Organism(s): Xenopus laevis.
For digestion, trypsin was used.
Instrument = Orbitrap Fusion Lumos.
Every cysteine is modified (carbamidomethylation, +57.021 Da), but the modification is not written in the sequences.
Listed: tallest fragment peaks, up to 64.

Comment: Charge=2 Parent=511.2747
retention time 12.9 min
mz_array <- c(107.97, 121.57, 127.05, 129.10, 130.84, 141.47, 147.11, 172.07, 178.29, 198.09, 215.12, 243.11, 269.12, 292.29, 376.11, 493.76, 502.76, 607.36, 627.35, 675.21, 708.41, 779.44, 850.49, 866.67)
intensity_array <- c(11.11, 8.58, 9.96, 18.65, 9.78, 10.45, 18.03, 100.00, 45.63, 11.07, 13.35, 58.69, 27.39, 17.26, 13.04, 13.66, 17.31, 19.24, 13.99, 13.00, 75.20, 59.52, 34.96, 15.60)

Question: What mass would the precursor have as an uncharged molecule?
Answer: The calculation (m/z − 1.00728) × 2 returns 1020.535 Da.

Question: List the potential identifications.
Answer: GNAATNAFKK (very strong, 99%)

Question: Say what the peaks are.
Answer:
| m/z | ion |
|---|---|
| 147.11 | y1 |
| 607.36 | y5 |
| 708.41 | y6 |
| 779.44 | y7 |
| 850.49 | y8 |
| 172.07 | b2 |
| 243.11 | b3 |
| 129.10 | y1-H2O |
| 215.12 | a3 |
| 502.76 | precursor-NH3++ |